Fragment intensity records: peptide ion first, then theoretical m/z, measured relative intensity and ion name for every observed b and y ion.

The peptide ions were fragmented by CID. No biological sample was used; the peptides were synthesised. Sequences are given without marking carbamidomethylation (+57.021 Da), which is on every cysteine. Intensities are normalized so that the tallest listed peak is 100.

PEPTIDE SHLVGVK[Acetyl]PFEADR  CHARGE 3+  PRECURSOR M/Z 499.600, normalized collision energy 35
BEGIN PEAKS
(361.183 2.00) y3
(367.677 26.00) y6^2
(382.227 100.00) b7^2
(430.753 2.00) b8^2
(452.730 9.00) y7^2
(490.226 4.00) y4
(568.809 4.00) b10^2
(593.341 7.00) b6
(637.294 1.00) y5
(734.347 66.99) y6
(763.446 14.00) b7
END PEAKS

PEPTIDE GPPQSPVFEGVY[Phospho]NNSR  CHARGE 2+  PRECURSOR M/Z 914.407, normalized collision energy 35
BEGIN PEAKS
(376.194 2.00) y3
(380.193 7.00) b4
(467.225 17.00) b5
(490.237 5.00) y4
(564.278 10.00) b6
(583.237 1.00) y9^2
(663.346 16.00) b7
(681.298 3.00) y11^2
(724.814 4.00) y12^2
(733.266 26.00) y5
(810.414 16.00) b8
(832.335 7.00) y6
(837.370 42.99) y14^2
(885.896 24.00) y15^2
(889.356 58.98) y7
(939.457 18.99) b9
(996.479 3.00) b10
(1018.399 11.00) y8
(1095.547 14.00) b11
(1165.467 50.00) y9
(1264.536 15.00) y10
(1338.577 5.00) b12
(1361.589 100.00) y11
(1448.621 32.01) y12
(1452.620 3.00) b13
(1566.662 2.00) b14
(1653.694 2.00) b15
(1673.732 20.00) y14
END PEAKS

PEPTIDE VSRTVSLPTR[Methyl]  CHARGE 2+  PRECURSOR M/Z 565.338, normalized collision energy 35
BEGIN PEAKS
(187.108 2.00) b2
(189.135 21.00) y1
(290.182 3.00) y2
(343.209 13.00) b3
(343.713 2.00) y6^2
(387.235 21.00) y3
(394.237 1.00) y7^2
(420.751 2.00) b8^2
(444.257 6.00) b4
(471.274 17.00) b9^2
(472.288 12.00) y8^2
(500.319 9.00) y4
(515.804 15.00) y9^2
(543.325 100.00) b5
(587.351 34.01) y5
(630.357 5.00) b6
(686.420 23.00) y6
(743.441 48.00) b7
(787.467 50.00) y7
(840.494 2.00) b8
(941.541 41.99) b9
END PEAKS

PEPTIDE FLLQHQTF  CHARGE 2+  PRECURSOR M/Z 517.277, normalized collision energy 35
BEGIN PEAKS
(166.086 14.00) y1
(261.160 52.00) b2
(266.629 4.00) y4^2
(267.134 11.00) y2
(374.244 14.00) b3
(384.214 4.00) b6^2
(387.201 15.00) y6^2
(395.193 6.00) y3
(434.737 66.02) b7^2
(443.743 21.00) y7^2
(502.302 23.00) b4
(532.251 21.00) y4
(639.361 6.00) b5
(660.310 20.00) y5
(767.420 16.00) b6
(773.394 100.00) y6
(868.468 39.99) b7
(886.478 6.00) y7
END PEAKS

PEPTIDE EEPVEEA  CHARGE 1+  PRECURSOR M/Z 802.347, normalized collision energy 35
BEGIN PEAKS
(259.092 5.00) b2
(348.140 3.00) y3
(455.214 42.99) b4
(544.261 100.00) y5
(584.256 18.99) b5
(713.299 33.01) b6
END PEAKS

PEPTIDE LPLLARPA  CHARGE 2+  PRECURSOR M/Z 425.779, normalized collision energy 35
BEGIN PEAKS
(187.108 7.00) y2
(211.144 14.00) b2
(320.711 6.00) y6^2
(324.228 16.00) b3
(332.729 13.00) b6^2
(343.209 5.00) y3
(369.237 100.00) y7^2
(381.255 27.00) b7^2
(414.246 32.01) y4
(437.312 5.00) b4
(508.349 4.00) b5
(527.330 23.00) y5
(640.414 28.00) y6
(664.450 7.00) b6
(737.467 4.00) y7
(761.503 2.00) b7
END PEAKS

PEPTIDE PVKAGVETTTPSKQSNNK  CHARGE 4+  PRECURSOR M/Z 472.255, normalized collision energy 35
BEGIN PEAKS
(147.113 2.00) y1
(197.128 7.00) b2
(227.145 1.00) b5^2
(240.133 1.00) y6^3
(261.156 4.00) y2
(276.679 8.00) b6^2
(295.648 8.00) y5^2
(301.495 2.00) y8^3
(325.223 5.00) b3
(335.177 4.00) y9^3
(341.200 15.00) b7^2
(359.696 11.00) y6^2
(368.860 5.00) y10^3
(375.199 5.00) y3
(391.724 9.00) b8^2
(396.261 5.00) b4
(402.542 3.00) y11^3
(403.212 4.00) y7^2
(432.910 15.00) b13^3
(442.248 13.00) b9^2
(445.556 3.00) y12^3
(451.738 42.99) y8^2
(453.282 21.00) b5
(462.231 15.00) y4
(475.596 2.00) b14^3
(478.579 3.00) y13^3
(492.772 12.00) b10^2
(497.586 3.00) y14^3
(502.262 36.01) y9^2
(504.607 4.00) b15^3
(521.265 6.00) y15^3
(541.298 5.00) b11^2
(542.621 3.00) b16^3
(552.350 41.99) b6
(563.964 100.00) y16^3
(580.636 12.00) b17^3
(584.814 22.00) b12^2
(590.289 31.01) y5
(596.987 77.00) y17^3
(603.310 91.99) y11^2
(648.862 18.99) b13^2
(667.831 27.00) y12^2
(681.393 9.00) b7
(717.365 2.00) y13^2
(718.384 5.00) y6
(745.876 5.00) y14^2
(756.407 4.00) b15^2
(781.394 25.00) y15^2
(782.441 11.00) b8
(805.416 4.00) y7
(813.428 3.00) b16^2
(883.488 3.00) b9
(902.469 10.00) y8
(984.536 5.00) b10
END PEAKS

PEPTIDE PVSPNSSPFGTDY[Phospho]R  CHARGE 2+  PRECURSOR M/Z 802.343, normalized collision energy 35
BEGIN PEAKS
(284.160 20.00) b3
(381.213 3.00) b4
(418.149 83.98) y2
(468.187 3.00) y7^2
(495.256 11.00) b5
(533.176 12.00) y3
(555.219 3.00) y9^2
(582.288 8.00) b6
(612.240 18.01) y10^2
(634.223 15.00) y4
(660.766 66.99) y11^2
(669.320 24.00) b7
(691.245 22.00) y5
(704.282 89.99) y12^2
(753.817 30.00) y13^2
(766.373 18.01) b8
(838.313 11.00) y6
(913.441 8.00) b9
(935.366 100.00) y7
(970.463 4.00) b10
(1022.398 24.00) y8
(1071.510 4.00) b11
(1109.430 24.00) y9
(1186.537 47.00) b12
(1223.473 9.00) y10
(1320.526 68.99) y11
(1407.558 18.01) y12
(1429.567 4.00) b13
(1506.626 1.00) y13
END PEAKS